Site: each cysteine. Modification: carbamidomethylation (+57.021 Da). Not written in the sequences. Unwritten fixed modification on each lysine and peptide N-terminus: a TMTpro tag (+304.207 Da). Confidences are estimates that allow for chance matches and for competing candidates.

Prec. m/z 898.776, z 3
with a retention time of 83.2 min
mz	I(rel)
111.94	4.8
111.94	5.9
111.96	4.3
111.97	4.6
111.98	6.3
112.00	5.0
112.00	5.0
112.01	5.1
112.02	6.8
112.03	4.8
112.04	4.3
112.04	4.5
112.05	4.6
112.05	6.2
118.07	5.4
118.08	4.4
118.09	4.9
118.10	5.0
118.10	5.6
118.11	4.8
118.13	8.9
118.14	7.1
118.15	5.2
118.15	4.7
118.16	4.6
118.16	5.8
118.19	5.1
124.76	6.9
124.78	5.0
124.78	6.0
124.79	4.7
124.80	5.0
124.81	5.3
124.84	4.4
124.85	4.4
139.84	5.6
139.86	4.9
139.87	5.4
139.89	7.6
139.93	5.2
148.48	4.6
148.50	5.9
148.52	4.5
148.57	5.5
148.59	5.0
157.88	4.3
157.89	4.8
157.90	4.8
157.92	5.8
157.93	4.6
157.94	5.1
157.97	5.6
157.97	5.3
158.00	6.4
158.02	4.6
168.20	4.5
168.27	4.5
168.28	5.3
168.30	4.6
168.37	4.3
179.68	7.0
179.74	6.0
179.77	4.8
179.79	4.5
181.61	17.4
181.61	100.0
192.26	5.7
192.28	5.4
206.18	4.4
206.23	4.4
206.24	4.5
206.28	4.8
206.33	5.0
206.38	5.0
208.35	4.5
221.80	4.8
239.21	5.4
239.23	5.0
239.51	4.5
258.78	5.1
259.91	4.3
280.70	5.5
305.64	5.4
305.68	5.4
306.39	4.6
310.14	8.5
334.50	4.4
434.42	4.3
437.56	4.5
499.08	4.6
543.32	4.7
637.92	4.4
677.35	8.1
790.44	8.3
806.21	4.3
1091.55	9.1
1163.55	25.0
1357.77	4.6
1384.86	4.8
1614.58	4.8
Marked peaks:
- y5, 543.32
- y10, 1163.55
- b3, 677.35
- b4, 790.44
- b6, 1091.55
Candidates, best first:
1. AWDLWDPETLPAEYCLPSAR	0.90
Modifications: only the fixed ones
Chemical formula: C117[13C]7H181N27[15N]2O36S
Calculated mass: 2693.3120 Da
Bond coverage: 5 of 19
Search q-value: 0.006
Observed mass: 2693.306 Da
Residues the ladder does not order: A1-D3, W5-D6, P7-L10, P11-C15, L16-R20

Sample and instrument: The sample was prepared from Homo sapiens. The sample: material: Merkel cell carcinoma cells. Enzymatic digestion was performed using trypsin. Fragment spectra were generated by HCD and measured on Orbitrap Eclipse.